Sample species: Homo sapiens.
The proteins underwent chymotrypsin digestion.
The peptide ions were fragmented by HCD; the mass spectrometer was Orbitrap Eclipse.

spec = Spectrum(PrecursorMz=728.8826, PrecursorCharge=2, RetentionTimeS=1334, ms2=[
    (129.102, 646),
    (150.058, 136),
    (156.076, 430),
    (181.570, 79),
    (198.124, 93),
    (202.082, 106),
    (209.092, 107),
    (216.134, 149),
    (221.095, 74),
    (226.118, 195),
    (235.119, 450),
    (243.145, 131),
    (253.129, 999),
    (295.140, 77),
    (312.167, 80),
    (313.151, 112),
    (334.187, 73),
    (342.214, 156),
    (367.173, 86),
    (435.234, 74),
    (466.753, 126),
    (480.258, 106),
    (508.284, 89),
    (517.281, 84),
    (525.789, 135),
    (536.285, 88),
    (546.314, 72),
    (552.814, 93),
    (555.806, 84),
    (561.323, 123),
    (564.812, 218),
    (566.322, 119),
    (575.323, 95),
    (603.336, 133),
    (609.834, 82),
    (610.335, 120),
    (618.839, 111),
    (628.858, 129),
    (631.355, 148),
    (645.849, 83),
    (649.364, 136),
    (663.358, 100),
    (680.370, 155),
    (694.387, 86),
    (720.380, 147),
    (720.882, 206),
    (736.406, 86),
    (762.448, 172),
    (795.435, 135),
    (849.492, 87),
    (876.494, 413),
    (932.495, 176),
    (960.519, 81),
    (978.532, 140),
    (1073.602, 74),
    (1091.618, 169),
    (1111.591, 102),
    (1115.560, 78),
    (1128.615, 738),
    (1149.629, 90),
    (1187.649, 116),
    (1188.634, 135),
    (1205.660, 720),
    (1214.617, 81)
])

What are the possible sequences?
NKVKEHINSVSAM - 98%

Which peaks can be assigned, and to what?
150.058 is y1, 221.095 is y2, 1115.560 is y10, 1214.617 is y11, 243.145 is b2, 342.214 is b3, 736.406 is b6, 849.492 is b7, 525.789 is b9 2+, 1149.629 is b10, 575.323 is b10 2+, 618.839 is b11 2+, 226.118 is b2-NH3, 517.281 is b9-NH3 2+, 566.322 is b10-H2O 2+, 609.834 is b11-H2O 2+, 645.849 is b12-NH3 2+, 508.284 is int. KEHI, 610.335 is b11-H2O 2+ isotope

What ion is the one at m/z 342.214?
For m/z 342.214, the assignment is b3: the first 3 residues (NKV), charge 1+.

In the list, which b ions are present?
b2, b3, b6, b7, b9, b10 and b11.

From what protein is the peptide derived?
Cytoplasmic dynein 1 heavy chain 1 (DYNC1H1, Q14204), residues 1495 to 1507.